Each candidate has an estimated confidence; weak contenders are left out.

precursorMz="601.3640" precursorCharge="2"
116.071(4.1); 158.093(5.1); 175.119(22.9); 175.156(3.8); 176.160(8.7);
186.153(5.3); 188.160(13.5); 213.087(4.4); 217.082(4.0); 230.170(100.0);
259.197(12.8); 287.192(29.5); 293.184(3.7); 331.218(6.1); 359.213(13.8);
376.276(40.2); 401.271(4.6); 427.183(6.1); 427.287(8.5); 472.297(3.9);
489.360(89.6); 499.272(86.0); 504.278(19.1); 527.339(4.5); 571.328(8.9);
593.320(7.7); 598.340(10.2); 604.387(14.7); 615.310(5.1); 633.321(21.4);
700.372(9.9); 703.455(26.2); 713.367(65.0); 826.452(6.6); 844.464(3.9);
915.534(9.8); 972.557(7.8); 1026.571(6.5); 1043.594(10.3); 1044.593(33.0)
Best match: (+229.16)-GPDVDIK(+229.16) (98%)
Chemical formula: C48[13C]8H94N10[15N]2O16
Calculated monoisotopic mass: 1200.7120 Da
Error: +1.2 ppm
Bonds covered: 5 of 6
Organism: Mus musculus
Precursor neutral mass: 1200.713 Da
Residues whose order the peaks leave open: P2-D3
Annotated peaks: internal-PD 213.087 | whole tag 230.170 | a1 259.197 | b1 287.192 | y1 376.276 | internal-PDVD 427.183 | y2 489.360 | b3 499.272 | b4 598.340 | y3 604.387 | y4 703.455 | b5 713.367 | b6 826.452 | y6 915.534

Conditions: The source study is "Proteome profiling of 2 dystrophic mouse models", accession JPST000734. Sample organism: Mus musculus. Sample conditions: strain: C57BL/6 background; material: tibialis anterior muscle; health: mixed: healthy and Duchenne muscular dystrophy models; time: 16 weeks of age; multiplexed genotypes: wild type, mdx, mdx52 (3 mice each); fraction: IEF fraction 31. The proteins had been digested by trypsin. Fragmentation: HCD; instrument: Q Exactive.